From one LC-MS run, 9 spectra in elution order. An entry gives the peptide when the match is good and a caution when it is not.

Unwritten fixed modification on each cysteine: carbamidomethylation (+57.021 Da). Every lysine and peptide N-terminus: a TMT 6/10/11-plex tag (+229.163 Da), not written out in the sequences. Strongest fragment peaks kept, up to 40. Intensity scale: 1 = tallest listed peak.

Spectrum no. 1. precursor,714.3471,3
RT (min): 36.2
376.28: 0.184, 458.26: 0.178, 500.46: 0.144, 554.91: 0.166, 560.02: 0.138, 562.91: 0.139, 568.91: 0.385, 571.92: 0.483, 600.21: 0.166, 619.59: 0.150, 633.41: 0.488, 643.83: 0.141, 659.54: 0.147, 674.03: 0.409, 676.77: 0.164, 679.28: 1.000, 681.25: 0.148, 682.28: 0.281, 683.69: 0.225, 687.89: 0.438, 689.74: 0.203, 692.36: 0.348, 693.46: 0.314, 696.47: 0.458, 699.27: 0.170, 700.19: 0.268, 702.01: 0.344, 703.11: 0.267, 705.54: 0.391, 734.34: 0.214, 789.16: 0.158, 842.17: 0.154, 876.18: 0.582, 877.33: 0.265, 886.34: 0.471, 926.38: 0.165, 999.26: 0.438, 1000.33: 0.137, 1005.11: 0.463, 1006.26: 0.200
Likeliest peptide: EIQN(deam)GNLHESDSESVPR
P(correct): 0.65
Close rivals: EIQNGN(deam)LHESDSESVPR - 0.30
Positional isomers that this scan does not fully resolve.
Fragment ions (first sequence): y8+ at 876.18, b9++ at 633.41, y10++ at 571.92, b6+ or b14++ at 886.34, y9+ at 1005.11, b7+ at 999.26, y6+ at 674.03, b8++ at 568.91, y8+ iso1 at 877.33, b11++ at 734.34, y9+ iso1 at 1006.26, y4+ at 458.26, b3+ at 600.21, b15-H2O++ at 926.38, y7+ at 789.16, b13++ at 842.17, b7+ iso1 at 1000.33

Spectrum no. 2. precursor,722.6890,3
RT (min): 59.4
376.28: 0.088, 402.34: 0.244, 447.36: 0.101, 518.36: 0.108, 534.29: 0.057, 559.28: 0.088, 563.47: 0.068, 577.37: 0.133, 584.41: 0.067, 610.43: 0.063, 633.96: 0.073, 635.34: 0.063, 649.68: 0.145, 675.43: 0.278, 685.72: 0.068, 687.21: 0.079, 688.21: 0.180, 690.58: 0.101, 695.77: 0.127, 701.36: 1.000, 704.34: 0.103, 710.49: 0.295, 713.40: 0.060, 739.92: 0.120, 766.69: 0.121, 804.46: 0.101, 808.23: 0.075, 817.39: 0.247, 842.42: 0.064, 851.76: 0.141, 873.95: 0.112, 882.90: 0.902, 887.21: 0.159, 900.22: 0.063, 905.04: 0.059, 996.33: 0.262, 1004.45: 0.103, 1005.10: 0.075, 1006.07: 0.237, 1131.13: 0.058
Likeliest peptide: no reliable match

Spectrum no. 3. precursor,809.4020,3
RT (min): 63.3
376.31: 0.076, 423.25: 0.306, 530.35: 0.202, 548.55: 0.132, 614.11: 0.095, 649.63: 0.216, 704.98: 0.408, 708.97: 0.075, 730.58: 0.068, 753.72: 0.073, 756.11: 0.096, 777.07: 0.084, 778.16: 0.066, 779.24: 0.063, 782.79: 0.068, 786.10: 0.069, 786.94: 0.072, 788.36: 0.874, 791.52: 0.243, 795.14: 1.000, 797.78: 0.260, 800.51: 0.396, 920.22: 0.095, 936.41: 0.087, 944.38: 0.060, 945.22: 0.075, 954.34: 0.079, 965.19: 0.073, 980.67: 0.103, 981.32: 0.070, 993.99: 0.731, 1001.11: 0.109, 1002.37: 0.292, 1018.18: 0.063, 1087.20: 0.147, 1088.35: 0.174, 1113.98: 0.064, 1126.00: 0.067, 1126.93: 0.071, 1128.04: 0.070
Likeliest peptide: RSGMYTVAMAYCGSGNNK selected as M+1
P(correct): 0.25
Fragment ions: y6-NH3+ at 788.36, b10++ at 649.63, b3+ at 530.35, b8++ at 548.55, b9++ at 614.11, y1+ at 376.31

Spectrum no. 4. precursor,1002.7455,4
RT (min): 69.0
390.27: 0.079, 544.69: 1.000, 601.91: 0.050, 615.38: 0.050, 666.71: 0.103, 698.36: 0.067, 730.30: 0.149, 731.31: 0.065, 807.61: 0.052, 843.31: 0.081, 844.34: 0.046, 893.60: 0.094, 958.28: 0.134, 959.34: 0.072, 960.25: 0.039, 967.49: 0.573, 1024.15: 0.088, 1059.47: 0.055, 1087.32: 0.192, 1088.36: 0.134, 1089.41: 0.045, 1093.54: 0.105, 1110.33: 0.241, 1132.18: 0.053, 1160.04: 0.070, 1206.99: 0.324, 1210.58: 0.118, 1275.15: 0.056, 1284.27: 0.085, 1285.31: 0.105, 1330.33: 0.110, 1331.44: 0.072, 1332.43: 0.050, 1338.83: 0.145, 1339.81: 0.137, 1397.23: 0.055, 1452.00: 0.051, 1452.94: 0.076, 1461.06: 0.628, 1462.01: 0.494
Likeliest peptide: GGTVADLDEQDEETVTAGGKEDEDPAKGDQSR selected as M+1
P(correct): 0.70
Close rivals: GGTVADLDEQDEETVTAGGKEDEDPAKGDQ(deam)SR - 0.10
Fragment ions (first sequence): y8++ or b9++ at 544.69, y23++ or b24++ at 1461.06, y13++ at 967.49, y17++ at 1110.33, y8+ or b9+ at 1087.32, b6+ or b12++ at 730.30, b22++ or y21++ at 1338.83, b8+ at 958.28, y19++ at 1210.58, y10++ at 666.71, y15++ at 1024.15, b7+ at 843.31, b8+ iso1 at 959.34, y18++ at 1160.04, y9++ at 601.91, b5+ at 615.38, b7+ iso1 at 844.34

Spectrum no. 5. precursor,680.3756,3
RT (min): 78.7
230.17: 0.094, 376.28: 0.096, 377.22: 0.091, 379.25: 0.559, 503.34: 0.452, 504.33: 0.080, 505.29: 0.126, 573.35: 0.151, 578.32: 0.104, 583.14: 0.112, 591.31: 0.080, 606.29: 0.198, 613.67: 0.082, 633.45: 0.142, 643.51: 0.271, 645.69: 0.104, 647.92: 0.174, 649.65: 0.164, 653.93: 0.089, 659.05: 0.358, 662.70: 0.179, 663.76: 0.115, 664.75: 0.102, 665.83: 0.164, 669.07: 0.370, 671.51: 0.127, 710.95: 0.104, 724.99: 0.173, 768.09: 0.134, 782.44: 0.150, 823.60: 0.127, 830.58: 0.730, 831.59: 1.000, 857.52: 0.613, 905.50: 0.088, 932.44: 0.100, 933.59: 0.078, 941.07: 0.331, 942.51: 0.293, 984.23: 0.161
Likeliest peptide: FQTAPPGKYPN(deam)GFR
P(correct): 0.90
Fragment ions: y3+ at 379.25, b8++ at 643.51, b3+ at 606.29, b9++ at 724.99, y5-H2O+ at 573.35, y9++ at 633.45, y12++ at 768.09, b2+ at 505.29, a3+ at 578.32, y5+ at 591.31

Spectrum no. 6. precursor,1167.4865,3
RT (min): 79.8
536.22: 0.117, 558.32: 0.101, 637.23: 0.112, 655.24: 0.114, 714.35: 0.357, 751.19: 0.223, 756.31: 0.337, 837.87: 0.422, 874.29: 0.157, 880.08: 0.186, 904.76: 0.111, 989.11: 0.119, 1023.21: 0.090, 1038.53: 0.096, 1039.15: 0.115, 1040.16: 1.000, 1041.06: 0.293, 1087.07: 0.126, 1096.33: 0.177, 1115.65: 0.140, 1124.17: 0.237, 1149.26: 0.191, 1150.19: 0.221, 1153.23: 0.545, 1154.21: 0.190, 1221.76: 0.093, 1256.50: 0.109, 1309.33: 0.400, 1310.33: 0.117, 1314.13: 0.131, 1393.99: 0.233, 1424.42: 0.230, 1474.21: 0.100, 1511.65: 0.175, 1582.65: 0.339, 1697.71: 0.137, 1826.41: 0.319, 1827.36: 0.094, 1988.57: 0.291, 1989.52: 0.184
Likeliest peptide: VNDGVCDCCDGTDEYN(deam)SGVICENTCK
P(correct): 0.55
Close rivals: VNDGVCDCCDGTDEYNSGVICEN(deam)TCK - 0.10
Positional isomers that this scan does not fully resolve.
Fragment ions (first sequence): y6+ at 1040.16, y7+ at 1153.23, y12++ at 837.87, b9+ or y9+ at 1309.33, b5+ at 714.35, b12+ at 1582.65, y11++ at 756.31, b14+ at 1826.41, y6+ iso1 at 1041.06, y21++ at 1393.99, b10+ at 1424.42, y4+ at 751.19, b8+ at 1149.26, y7+ iso1 at 1154.21, y5+ at 880.08, y17++ or b17++ at 1096.33, y11+ at 1511.65, b6+ at 874.29, b18-H2O++ at 1115.65, y20++ at 1314.13, b7+ at 989.11, y2+ at 536.22, y16++ at 1039.15, y9++ or b9++ at 655.24, y3+ at 637.23, b14-H2O++ at 904.76, y19++ at 1256.50, b3+ at 558.32, b14+ iso1 at 1827.36, b20-H2O++ at 1221.76, y6-NH3+ at 1023.21

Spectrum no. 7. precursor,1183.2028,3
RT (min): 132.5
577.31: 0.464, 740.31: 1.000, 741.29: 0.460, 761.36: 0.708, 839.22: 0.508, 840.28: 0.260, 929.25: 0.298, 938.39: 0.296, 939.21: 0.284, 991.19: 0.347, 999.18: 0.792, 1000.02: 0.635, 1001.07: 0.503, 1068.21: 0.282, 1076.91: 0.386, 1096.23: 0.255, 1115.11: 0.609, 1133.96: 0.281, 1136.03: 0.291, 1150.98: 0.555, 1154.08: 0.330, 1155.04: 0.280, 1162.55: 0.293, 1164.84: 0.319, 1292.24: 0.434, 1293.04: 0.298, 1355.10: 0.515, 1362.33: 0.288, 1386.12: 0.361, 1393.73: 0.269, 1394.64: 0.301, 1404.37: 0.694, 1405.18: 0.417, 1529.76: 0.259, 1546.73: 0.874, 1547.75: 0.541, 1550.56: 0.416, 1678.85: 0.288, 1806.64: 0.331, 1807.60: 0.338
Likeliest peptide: ECELPAADSCAIMEGEDN(deam)EEEVVYSNK
P(correct): 0.50
Close rivals: ECELPAADSCAIMEGEDNEEEVVYSNK selected as M+1 - 0.40
Either deamidation, or the instrument picked a heavier isotope.
Fragment ions (first sequence): y4+ at 740.31, b12+ at 1546.73, b4+ at 761.36, b23++ at 1404.37, b12+ iso1 at 1547.75, b22++ at 1355.10, y5+ or b13++ at 839.22, y3+ at 577.31, y4+ iso1 at 741.29, b14+ iso1 at 1807.60, b14+ at 1806.64, b6+ at 929.25, y6+ at 938.39, b10+ at 1362.33, y23++ at 1393.73, b25++ at 1529.76

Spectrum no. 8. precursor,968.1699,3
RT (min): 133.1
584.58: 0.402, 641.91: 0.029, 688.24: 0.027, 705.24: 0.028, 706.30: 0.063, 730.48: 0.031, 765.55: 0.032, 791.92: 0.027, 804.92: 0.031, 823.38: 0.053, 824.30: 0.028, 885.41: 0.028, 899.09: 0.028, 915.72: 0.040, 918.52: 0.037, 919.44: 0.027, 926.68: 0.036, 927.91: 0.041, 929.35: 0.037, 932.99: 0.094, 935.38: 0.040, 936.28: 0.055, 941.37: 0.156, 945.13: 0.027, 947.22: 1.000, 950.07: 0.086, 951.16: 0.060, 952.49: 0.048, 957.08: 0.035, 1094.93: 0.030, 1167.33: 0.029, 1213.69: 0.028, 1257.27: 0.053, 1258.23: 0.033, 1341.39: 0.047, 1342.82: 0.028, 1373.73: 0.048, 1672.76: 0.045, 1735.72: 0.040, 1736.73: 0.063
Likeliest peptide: none found

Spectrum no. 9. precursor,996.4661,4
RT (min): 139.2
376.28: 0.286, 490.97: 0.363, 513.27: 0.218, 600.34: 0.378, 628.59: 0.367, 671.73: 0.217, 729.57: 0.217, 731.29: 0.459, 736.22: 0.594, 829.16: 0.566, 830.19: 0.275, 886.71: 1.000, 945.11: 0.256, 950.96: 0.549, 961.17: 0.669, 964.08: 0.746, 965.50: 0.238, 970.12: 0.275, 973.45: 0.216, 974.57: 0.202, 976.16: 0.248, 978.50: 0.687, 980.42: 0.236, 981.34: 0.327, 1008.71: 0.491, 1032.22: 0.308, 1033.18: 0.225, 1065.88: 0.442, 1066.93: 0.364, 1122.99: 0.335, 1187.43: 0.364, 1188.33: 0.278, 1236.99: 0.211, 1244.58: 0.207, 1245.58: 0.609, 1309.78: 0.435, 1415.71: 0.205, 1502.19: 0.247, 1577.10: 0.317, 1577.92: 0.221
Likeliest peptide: VLLRPGDFQSQWDEDDNEDESSSASDVMSHK selected as M+1
P(correct): 0.80
Close rivals: VLLRPGDFQSQWDEDDN(deam)EDESSSASDVMSHK - 0.05
Fragment ions (first sequence): b13++ at 886.71, b11++ at 736.22, b12++ at 829.16, b14++ at 950.96, b15++ at 1008.71, y4+ at 731.29, b16++ at 1065.88, b20++ at 1309.78, y3+ at 600.34, b9++ at 628.59, b18++ at 1187.43, b7++ at 490.97, b17++ at 1122.99, b26++ at 1577.10, y7+ at 1032.22, y1+ at 376.28, y6+ at 945.11, b7+ at 980.42, y7+ iso1 at 1033.18, y2+ at 513.27, b10++ at 671.73

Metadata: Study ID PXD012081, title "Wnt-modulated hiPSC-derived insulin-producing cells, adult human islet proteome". The sample was obtained from Homo sapiens. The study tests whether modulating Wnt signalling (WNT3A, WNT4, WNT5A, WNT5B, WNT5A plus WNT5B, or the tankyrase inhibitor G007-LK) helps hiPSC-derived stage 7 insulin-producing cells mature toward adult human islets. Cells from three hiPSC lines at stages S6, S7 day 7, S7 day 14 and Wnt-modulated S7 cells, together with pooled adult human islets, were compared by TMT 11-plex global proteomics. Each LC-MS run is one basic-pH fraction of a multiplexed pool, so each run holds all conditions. Sample conditions: run type: fraction series; material: hiPSC-derived pancreatic endocrine cells and adult pancreatic islets (mixed in TMT pool); extract: basic pH reversed-phase peptide fraction. Digestion enzyme: trypsin. Note that the data were acquired on Orbitrap Fusion with CID fragmentation. Fragment masses are of low resolution, good to about 0.5 m/z.